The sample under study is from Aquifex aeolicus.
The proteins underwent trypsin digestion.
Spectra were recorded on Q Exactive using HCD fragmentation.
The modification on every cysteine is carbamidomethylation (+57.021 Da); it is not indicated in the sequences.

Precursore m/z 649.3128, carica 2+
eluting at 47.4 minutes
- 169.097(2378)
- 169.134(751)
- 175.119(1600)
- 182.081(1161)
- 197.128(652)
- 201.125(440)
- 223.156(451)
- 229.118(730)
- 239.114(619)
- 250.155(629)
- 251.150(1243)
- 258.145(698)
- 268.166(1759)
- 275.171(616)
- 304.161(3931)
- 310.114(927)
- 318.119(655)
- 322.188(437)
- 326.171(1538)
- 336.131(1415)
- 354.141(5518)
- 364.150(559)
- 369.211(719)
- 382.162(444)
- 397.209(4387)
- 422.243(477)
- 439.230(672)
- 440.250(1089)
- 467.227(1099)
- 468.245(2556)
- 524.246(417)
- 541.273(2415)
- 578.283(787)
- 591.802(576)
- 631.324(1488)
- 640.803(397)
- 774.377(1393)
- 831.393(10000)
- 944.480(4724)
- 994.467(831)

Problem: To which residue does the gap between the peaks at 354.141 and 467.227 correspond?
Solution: The interval measures 113.086 and matches leucine or isoleucine (L/I), residue mass 113.084.

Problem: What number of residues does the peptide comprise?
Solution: Peptide length = 12 residues.

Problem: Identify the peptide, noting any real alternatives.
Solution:
1) DTHLGGANIDER (near certain, 99%)

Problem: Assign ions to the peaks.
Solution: 831.393 y(8); 354.141 b(3); 944.480 y(9); 304.161 y(2); 541.273 y(10)^2; 175.119 y(1); 336.131 b(3)-18; 774.377 y(7); 251.150 int. HL; 467.227 b(4); 994.467 b(10); 229.118 int. ID; 439.230 a(4); 239.114 int. TH; 591.802 y(11)^2; 223.156 int. HL-28; 201.125 int. ID-28; 524.246 b(5); 640.803 precursor-17^2

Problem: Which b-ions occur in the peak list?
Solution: b3, b4, b5 and b10.

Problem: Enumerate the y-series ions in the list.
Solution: y1, y2, y7, y8, y9, y10 and y11.

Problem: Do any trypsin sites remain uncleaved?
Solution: None present.